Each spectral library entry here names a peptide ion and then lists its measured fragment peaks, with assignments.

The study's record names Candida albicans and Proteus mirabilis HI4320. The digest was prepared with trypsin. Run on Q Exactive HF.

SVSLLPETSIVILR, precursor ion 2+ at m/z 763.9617
120.081		8.2
129.102		16.8
133.436		5.8
136.077		6.7
159.113		26.2 "a2+"
171.113		8.9
173.129		14.3 "internal SL-CO"
175.119		17.2 "y1+"
185.130		7.0
187.108		34.0 "b2+"
201.123		19.8 "internal SL"
227.102		9.2 "internal PE"
227.175		7.4 "internal LL"
228.581		7.4
231.110		6.8
249.123		12.2
256.129		47.8 "b3-H2O+"
261.156		19.5
274.140		20.8 "b3+"
277.118		29.4
302.792		10.4
341.218		7.9
359.232		9.3
369.213		25.0 "b4-H2O+"
374.240		7.7
390.201		20.8
437.271		7.4
461.237		7.6
510.258		7.8
625.341		7.3
740.979		7.7
801.514		8.3 "y7+"
930.563		8.6 "y8+"
1027.617		100.0 "y9+"
1140.691		7.8 "y10+"
Confidence in the match: near certain

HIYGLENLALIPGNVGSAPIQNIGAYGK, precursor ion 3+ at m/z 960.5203
120.081		10.4
129.103		21.6 "y1-H2O+"
130.086		10.3 "y1-NH3+"
136.076		31.5 "immonium Y"
141.102		10.8
147.112		9.4 "y1+"
147.837		8.7
155.082		30.9 "internal PG"
175.119		11.8
183.115		8.7
183.149		30.1 "internal IP-CO"
185.129		9.2 "internal LA"
186.125		15.4 "y2-H2O+"
187.144		9.0
204.134		32.7 "y2+"
211.144		12.9 "internal IP"
215.139		9.9
223.155		25.9 "a2+"
228.134		9.0 "internal NL"
241.129		12.8
243.108		9.8 "internal QN"
244.091		9.9 "internal EN"
251.151		28.6 "b2+"
269.124		100.0 "internal PGN"
295.140		15.3
339.203		25.3 "internal PIQ"
340.198		52.3
367.198		28.8 "y3+"
368.193		47.7 "internal PGNV"
396.201		13.5 "b3-H2O+"
408.183		18.4
414.206		18.1 "b3+"
436.223		9.2
438.234		9.9 "y4+"
453.246		25.7 "internal PIQN"
471.248		10.5
495.258		48.9 "y5+"
524.275		10.2
548.246		27.0
565.269		17.7
566.335		14.6
584.316		28.5 "b5+"
608.341		22.1 "y6+"
690.350		13.3
705.358		11.0 "y7-NH3+"
713.356		31.8 "b6+"
714.369		11.5
722.381		25.2 "y7+"
827.402		72.4 "b7+"
833.407		17.2 "y8-NH3+"
850.432		14.1 "y8+"
898.430		10.2
912.498		11.3 "a8+"
940.490		39.5 "b8+"
983.534		13.1 "a9+"
1011.527		82.6 "b9+"
1043.552		14.1 "y10-NH3+"
1060.577		72.4 "y10+"
1068.605		11.7
1124.609		76.0 "b10+"
1131.610		16.1 "y11+"
1237.687		33.2 "b11+"
1275.656		21.9 "y13+"
1642.833		12.1 "y17+"
Confidence in the match: near certain